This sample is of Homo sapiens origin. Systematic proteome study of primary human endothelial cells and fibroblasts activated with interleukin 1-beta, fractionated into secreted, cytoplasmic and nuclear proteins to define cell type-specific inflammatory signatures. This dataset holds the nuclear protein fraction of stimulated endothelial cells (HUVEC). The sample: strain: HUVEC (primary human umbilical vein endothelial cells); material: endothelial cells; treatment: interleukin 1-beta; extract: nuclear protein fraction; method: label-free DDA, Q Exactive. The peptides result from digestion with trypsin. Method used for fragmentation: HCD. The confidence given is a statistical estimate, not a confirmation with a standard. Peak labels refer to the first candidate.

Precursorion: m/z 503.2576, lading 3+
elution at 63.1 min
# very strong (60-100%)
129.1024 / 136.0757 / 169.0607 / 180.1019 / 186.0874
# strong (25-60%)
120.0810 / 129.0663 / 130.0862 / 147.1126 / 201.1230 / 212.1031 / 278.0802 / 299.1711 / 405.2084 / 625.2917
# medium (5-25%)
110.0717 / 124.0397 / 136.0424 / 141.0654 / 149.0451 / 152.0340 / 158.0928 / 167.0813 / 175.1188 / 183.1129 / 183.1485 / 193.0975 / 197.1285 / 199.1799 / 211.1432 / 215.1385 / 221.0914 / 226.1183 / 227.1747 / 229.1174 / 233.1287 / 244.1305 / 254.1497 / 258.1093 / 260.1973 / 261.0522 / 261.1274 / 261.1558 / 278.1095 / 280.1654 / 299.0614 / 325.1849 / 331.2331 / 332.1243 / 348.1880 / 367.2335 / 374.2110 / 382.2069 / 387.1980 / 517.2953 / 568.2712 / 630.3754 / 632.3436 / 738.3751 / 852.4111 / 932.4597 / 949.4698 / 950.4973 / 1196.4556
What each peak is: 147.1126 y1 +K, 261.1558 y2 +N, 348.1880 y3 +S, 405.2084 y4 +G, 568.2712 y5 +Y, 625.2917 y6 +G, 738.3751 y7 +I, 852.4111 y8 +N, 949.4698 y9 +P, 186.0874 b2 +GQ, 299.1711 b3 +I, 129.1024 y1-H2O, 130.0862 y1-NH3, 244.1305 y2-NH3, 387.1980 y4-H2O, 169.0607 b2-NH3, 158.0928 a2, 193.0975 GY-CO internal, 199.1799 IL-CO internal, 212.1031 PN internal, 221.0914 GY internal, 227.1747 IL internal, 261.1274 LM(ox) internal, 325.1849 PNI internal, 374.2110 ILM(ox) internal, 382.2069 PNIG internal, 136.0757 Y immonium
ID: GQILM(ox)PNIGYGSNK (confidence 99%)
Calculated mass: 1506.7501 Da; Error: +0.6 ppm; Intensity explained: 59%; Order not shown by the fragments: G1-Q2, L4-M5